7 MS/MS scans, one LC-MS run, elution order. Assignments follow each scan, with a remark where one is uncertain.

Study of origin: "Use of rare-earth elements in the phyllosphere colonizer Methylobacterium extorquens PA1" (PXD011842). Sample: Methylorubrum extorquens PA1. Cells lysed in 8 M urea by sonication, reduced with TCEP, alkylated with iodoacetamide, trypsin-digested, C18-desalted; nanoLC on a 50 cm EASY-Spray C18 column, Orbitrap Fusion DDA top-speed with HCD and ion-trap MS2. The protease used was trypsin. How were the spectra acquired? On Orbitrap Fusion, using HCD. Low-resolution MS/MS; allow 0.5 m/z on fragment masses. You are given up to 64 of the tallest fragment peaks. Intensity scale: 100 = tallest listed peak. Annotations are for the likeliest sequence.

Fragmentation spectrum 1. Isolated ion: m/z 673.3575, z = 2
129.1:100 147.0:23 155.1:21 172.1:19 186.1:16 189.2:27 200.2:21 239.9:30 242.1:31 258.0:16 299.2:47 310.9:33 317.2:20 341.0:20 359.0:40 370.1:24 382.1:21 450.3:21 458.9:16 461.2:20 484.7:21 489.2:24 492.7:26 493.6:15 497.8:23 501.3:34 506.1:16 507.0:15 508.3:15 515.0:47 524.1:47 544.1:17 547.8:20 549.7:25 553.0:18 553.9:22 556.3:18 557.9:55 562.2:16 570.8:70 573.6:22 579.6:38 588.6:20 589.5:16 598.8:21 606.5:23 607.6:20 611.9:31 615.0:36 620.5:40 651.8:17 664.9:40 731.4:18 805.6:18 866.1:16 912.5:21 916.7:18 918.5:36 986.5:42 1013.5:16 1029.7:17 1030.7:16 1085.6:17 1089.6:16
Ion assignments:
557.9: y5+
615.0: y6+ +G
544.1: y11++
515.0: b10++
664.9: precursor-NH3++
Best match: [Carbamyl]-KSGKESAGQLQVA 0.40; alternatively KSGK[Carbamyl]ESAGQLQVA 0.10
Positional isomers that this scan does not fully resolve.

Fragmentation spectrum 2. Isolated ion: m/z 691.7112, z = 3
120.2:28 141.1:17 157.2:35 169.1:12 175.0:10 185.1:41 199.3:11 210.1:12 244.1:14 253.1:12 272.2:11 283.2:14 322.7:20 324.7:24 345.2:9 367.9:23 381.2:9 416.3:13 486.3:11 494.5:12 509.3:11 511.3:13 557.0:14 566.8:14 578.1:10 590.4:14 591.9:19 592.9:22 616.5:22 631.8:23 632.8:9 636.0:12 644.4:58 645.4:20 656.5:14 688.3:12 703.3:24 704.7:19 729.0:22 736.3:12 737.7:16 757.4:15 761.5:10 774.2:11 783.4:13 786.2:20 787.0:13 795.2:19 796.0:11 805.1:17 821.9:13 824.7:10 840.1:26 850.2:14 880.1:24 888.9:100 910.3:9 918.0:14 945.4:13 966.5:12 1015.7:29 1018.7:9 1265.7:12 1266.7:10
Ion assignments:
175.0: y1+ +R
345.2: y3+ +IG
416.3: y4+ +A
644.4: y6+ +PM
322.7: y6++
1015.7: y9+ +ELE
1265.7: y11+ +HL
840.1: y15++
888.9: y16++ +P
592.9: y16+++
185.1: b2+ +AI
157.2: a2+ or y1-H2O+
945.4: y17++ or b9+
645.4: y6+ iso1
1266.7: y11+ iso1
Best match: AIIPAN[Deamidated]INHLELEPMAIGR 0.50; alternatively AIIPANIN[Deamidated]HLELEPMAIGR 0.45
Positional isomers that this scan does not fully resolve.

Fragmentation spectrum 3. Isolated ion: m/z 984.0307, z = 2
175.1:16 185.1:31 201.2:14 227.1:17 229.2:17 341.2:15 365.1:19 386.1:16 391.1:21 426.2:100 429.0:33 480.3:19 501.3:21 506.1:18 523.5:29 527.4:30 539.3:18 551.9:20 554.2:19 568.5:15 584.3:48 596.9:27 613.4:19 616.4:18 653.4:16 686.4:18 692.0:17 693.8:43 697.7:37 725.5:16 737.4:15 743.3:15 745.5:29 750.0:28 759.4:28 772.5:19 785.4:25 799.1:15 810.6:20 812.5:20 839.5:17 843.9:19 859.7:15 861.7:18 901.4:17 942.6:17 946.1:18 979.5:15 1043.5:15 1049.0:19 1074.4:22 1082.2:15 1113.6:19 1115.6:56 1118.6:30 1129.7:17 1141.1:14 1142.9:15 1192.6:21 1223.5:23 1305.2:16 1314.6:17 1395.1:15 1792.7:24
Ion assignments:
175.1: y1+ +R
426.2: y4+ +PPG
584.3: y6+ +SA
697.7: y7+ +I
810.6: y8+ +L
185.1: b2+ +IA
429.0: b4+ +ED
613.4: b6+ +LA
1043.5: b10+
480.3: y5-NH3+
Best match: IAEDLADTDVLLISAPPGR via the M+1 peak 0.99

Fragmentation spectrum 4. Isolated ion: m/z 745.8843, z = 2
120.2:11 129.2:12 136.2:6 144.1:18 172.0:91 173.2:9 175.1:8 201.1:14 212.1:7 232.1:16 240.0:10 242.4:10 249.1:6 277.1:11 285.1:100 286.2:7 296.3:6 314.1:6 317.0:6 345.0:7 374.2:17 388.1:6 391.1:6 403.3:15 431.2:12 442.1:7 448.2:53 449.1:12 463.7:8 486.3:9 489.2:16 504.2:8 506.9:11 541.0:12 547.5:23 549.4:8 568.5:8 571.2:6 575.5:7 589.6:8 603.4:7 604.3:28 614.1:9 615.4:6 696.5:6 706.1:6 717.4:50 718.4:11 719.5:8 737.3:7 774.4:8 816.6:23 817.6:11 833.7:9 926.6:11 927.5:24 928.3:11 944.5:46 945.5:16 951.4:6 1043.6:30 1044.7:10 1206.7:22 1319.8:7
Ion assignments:
175.1: y1+ +R
232.1: y2+ +G
374.2: y4+ +AA
489.2: y5+ +D
604.3: y6+ +D
717.4: y7+ +I
816.6: y8+ +V
944.5: y9+ +Q
1043.6: y10+ +V
1206.7: y11+ +Y
1319.8: y12+ +I
172.0: b1+ +[Carbamyl]-Q
285.1: b2+ +I
448.2: b3+ +Y
547.5: b4+ +V
774.4: b6+ +QV
927.5: y9-NH3+
431.2: b3-NH3+
144.1: a1+
136.2: Imm-Y
449.1: b3+ iso1
718.4: y7+ iso1
817.6: y8+ iso1
945.5: y9+ iso1
1044.7: y10+ iso1
Best match: [Carbamyl]-QIYVQVIDDAAGR 0.90

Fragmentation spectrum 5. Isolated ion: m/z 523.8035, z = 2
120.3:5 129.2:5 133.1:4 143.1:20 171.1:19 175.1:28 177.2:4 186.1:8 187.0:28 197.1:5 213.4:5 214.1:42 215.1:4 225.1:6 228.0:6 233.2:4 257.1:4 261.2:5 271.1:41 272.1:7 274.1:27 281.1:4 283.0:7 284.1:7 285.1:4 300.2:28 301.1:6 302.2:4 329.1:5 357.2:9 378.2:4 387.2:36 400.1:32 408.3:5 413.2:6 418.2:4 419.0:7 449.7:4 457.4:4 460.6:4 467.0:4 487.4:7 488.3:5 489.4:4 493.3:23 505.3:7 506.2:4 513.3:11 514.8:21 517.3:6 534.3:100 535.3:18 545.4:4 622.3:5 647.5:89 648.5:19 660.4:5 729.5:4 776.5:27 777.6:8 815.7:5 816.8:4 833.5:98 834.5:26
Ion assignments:
175.1: y1+ +R
274.1: y2+ +V
387.2: y3+ +I
534.3: y4+ +F
647.5: y5+ +L
776.5: y6+ +E
833.5: y7+ +G
214.1: b2+ +[Carbamyl]-GL
271.1: b3+ +G
400.1: b4+ +E
513.3: b5+ +L
660.4: b6+ +F
517.3: y4-NH3+
186.1: a2+
514.8: precursor-H2O++
535.3: y4+ iso1
648.5: y5+ iso1
777.6: y6+ iso1
834.5: y7+ iso1
Best match: [Carbamyl]-GLGELFIVR 0.85

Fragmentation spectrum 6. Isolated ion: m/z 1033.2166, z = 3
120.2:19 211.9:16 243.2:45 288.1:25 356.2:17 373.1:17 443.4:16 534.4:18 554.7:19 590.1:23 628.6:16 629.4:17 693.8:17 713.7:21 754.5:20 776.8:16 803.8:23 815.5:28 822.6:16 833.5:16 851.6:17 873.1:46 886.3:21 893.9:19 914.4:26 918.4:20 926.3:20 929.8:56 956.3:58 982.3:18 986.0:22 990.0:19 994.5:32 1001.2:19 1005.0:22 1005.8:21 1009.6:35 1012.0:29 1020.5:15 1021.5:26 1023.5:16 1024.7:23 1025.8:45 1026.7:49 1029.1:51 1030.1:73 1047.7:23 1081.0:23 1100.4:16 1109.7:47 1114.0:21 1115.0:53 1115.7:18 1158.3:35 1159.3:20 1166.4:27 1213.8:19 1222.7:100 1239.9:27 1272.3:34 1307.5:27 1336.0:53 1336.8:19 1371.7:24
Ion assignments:
288.1: y2+ +IR
534.4: y4+ +MD
833.5: y7+ +VIS
822.6: y14++
893.9: y16++ +AA
986.0: y18++ +AL
1021.5: y19++ +A
1114.0: y21++ +GE
1307.5: y25++
1336.0: y26++ +G
243.2: b2+ +LE
356.2: b3+ +L
1026.7: b21++
815.5: y7-H2O+ or y23+++
Best match: LELAGAVESGEAALAAIETVRPDVISMDIR via the M+1 peak 0.90

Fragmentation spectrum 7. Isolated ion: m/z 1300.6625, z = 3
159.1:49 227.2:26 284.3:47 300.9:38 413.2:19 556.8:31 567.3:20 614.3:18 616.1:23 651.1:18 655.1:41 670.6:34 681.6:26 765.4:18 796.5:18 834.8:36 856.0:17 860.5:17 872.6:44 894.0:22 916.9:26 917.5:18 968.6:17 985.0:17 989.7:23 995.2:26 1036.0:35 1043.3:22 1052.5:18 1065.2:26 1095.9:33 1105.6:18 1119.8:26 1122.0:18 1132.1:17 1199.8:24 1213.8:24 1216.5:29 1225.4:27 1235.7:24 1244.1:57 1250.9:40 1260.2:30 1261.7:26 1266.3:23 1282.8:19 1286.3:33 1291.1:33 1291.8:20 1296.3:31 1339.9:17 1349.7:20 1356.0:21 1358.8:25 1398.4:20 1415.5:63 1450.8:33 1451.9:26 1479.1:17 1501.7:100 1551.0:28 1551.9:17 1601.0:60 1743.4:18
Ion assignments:
860.5: y8+
985.0: y19++
1244.1: y23++
1358.8: y25++ +ND
1415.5: y26++ +L
1450.8: y27++ +A
1501.7: y28++ +T
1551.0: y29++ +V
1601.0: y30++ +T
1105.6: y31+++ +L
995.2: b18++
1349.7: y25-H2O++
159.1: Imm-W
Best match: WNLGDLTVTALNDGWFQGSLDLVTGIPRDEAGALQ[Deamidated]R 0.40; alternatively WNLGDLTVTALN[Deamidated]DGWFQGSLDLVTGIPRDEAGALQR 0.15; alternatively WNLGDLTVTALNDGWFQGSLDLVTGIPRDEAGALQR via the M+1 peak 0.15; alternatively WNLGDLTVTALNDGWFQ[Deamidated]GSLDLVTGIPRDEAGALQR 0.05